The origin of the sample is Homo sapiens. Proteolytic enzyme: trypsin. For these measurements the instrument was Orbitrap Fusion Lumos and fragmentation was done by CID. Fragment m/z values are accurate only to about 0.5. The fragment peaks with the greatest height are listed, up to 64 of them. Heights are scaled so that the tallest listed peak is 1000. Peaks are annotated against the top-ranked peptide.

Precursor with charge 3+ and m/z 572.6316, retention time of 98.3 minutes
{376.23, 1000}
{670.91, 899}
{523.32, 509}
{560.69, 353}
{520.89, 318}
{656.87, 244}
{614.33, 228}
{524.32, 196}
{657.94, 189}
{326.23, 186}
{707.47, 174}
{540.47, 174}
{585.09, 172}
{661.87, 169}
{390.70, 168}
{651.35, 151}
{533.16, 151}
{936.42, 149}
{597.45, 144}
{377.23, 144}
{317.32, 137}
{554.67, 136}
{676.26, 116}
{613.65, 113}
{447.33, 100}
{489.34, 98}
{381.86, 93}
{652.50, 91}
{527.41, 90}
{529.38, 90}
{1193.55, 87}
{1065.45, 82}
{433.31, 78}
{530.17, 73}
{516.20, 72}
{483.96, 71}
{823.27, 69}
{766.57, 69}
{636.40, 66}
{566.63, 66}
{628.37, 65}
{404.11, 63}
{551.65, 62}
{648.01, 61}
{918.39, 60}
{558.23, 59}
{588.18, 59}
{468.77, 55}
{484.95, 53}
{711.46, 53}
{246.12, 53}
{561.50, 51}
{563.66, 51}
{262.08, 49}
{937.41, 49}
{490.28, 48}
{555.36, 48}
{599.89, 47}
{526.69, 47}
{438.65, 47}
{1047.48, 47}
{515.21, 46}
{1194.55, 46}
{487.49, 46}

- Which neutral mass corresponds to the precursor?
  The calculation (m/z − 1.00728) × 3 returns 1714.873 Da.

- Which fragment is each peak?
  y3 2+ = 326.23; y1 = 376.23; y1 iso1 = 377.23; y4 2+ = 390.70; b5 = 404.11; y5 2+ = 447.33; b10 2+ = 468.77; y6 2+ = 520.89; y2 = 523.32; y2 iso1 = 524.32; b11 2+ = 533.16; y7 2+ = 585.09; b12 2+ = 597.45; y8 2+ = 628.37; y3 = 651.35; y9 2+ = 656.87; b13-H2O 2+ = 661.87; b13 2+ = 670.91; b8 = 676.26; y10 2+ = 707.47; b9 = 823.27; b10-H2O = 918.39; b10 = 936.42; b10 iso1 = 937.41; b11-H2O = 1047.48; b11 = 1065.45; b12 = 1193.55; b12 iso1 = 1194.55

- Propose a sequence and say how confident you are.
  GGSTTGSQFLEQFK[TMT6plex]
Confidence: 99%

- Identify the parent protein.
  Ubiquitin-associated protein 2-like (UBAP2L, Q14157), residues 354 to 367.